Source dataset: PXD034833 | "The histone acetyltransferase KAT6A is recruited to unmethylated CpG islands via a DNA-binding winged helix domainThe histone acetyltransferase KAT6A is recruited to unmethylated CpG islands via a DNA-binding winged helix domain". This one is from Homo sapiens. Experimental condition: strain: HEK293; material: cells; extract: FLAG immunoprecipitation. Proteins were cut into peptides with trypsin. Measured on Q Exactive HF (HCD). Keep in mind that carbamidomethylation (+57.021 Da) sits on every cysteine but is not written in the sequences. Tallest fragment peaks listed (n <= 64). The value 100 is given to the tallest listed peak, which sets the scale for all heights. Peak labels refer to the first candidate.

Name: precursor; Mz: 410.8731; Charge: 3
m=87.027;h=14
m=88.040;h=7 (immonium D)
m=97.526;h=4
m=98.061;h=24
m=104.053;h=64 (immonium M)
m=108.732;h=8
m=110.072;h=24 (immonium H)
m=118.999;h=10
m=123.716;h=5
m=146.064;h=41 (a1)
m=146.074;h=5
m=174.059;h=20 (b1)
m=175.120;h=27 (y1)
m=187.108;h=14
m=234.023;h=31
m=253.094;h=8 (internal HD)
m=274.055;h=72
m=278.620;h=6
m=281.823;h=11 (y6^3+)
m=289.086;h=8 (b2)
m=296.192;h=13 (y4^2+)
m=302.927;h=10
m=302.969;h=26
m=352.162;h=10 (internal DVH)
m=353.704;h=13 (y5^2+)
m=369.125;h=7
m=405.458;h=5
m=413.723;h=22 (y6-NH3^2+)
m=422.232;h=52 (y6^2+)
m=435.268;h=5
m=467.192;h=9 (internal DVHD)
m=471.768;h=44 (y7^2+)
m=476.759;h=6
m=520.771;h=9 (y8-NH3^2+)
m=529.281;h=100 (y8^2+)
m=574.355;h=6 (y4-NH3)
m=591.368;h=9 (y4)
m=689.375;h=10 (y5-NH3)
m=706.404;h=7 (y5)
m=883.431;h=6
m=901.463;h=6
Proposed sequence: (+42.01)-MDVHDLFRR
Estimated confidence: 0.99
Elemental formula: C53H83N17O15S
Calculated mass: 1229.5975 Da
Error: -0.0 ppm
Explained intensity: 66%
Bond coverage: 6 of 8
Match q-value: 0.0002
From protein: Probable ATP-dependent RNA helicase DDX52 (DDX52, Q9Y2R4)
Residues: 1-9
Protein's organism: Homo sapiens
Measured neutral mass: 1229.597 Da
Stretches of unproven order: L6-R8